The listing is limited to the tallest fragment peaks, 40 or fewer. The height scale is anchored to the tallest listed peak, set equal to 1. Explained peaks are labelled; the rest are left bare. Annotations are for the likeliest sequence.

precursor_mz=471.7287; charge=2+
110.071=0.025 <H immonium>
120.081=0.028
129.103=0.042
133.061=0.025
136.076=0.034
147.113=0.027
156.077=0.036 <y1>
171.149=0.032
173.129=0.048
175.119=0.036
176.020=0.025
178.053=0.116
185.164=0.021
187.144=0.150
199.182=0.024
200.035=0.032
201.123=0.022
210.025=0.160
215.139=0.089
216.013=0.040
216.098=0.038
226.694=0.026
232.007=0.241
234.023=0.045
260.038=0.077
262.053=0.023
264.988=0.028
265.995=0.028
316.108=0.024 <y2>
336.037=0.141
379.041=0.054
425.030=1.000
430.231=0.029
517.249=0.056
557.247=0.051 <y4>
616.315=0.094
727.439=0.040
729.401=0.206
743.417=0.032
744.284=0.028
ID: GGASIIQC[Carbamidomethyl]H, 40%; or something else, 60%

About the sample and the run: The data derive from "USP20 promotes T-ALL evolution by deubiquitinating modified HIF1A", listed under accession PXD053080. Sample organism: Homo sapiens. The proteins had been digested by trypsin. The measurements were made on Orbitrap Exploris 480. Peaks come from MaxQuant's processed lists, in which most multiply charged fragments are given as 1+.